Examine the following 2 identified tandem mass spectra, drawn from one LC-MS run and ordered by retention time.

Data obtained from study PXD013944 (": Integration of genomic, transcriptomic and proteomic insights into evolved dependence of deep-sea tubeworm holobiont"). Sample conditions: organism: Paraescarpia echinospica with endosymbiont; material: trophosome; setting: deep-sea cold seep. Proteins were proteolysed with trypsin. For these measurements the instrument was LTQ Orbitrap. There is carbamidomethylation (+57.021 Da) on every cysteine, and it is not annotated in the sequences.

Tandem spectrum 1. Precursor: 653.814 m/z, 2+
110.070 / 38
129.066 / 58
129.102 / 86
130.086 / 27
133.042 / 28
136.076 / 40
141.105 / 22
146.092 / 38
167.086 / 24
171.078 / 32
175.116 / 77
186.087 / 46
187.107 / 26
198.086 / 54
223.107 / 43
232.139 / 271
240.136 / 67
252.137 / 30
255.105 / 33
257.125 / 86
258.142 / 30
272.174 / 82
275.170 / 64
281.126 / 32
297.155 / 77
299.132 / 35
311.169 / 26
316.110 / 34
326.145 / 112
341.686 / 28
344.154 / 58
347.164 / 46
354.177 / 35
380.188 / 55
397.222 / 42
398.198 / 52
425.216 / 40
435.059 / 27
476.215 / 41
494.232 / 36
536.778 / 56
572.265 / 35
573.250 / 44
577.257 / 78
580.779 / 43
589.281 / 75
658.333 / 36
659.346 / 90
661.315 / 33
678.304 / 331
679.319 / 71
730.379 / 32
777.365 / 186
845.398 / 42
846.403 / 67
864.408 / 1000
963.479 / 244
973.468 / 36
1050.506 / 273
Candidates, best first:
  AGQSVSVTTEDGR [confident]
Chemical formula: C51H87N17O23
Monoisotopic mass: 1305.6161 Da
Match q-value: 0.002
Labelled peaks:
mz,ion
129.066,b2
175.116,y1
186.087,internal GQ
187.107,internal SV
232.139,y2
257.125,b3
326.145,b4-H2O
344.154,b4
347.164,y3
380.188,y7-H2O 2+
425.216,b5-H2O
476.215,y4
577.257,y5
580.779,y11-H2O 2+
678.304,y6
730.379,b8
777.365,y7
846.403,y8-H2O
864.408,y8
963.479,y9
1050.506,y10

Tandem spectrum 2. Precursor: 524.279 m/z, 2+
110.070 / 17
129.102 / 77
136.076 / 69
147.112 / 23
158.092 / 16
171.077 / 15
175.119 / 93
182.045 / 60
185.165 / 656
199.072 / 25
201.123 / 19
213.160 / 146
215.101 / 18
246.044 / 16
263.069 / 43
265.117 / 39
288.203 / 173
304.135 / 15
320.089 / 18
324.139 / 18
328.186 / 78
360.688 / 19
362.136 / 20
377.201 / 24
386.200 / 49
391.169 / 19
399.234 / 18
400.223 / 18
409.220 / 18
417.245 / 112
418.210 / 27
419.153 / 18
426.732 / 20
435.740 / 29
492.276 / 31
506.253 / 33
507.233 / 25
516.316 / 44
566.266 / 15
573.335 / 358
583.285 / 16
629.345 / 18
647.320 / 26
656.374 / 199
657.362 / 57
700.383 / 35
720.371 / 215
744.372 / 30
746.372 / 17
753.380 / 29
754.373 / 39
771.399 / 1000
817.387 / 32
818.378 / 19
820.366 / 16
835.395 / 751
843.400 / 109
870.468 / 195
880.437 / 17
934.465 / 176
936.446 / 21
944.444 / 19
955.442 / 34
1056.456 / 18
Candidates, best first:
  IVDM(ox)GVELR [confident]
Chemical formula: C44H78N12O15S
Monoisotopic mass: 1046.5430 Da
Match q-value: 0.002
Labelled peaks:
mz,ion
158.092,y1-NH3
175.119,y1
185.165,a2
213.160,b2
215.101,internal VD
263.069,internal DM(ox)
288.203,y2
304.135,internal M(ox)GV
320.089,internal DM(ox)G
328.186,b3
360.688,y6 2+
362.136,internal VDM(ox)
399.234,y3-H2O
400.223,y3-NH3
417.245,y3
492.276,p-CH4SO 2+
516.316,y4
573.335,y5
656.374,y6-CH4SO
720.371,y6
771.399,y7-CH4SO
817.387,y7-H2O
818.378,y7-NH3
835.395,y7
870.468,y8-CH4SO
934.465,y8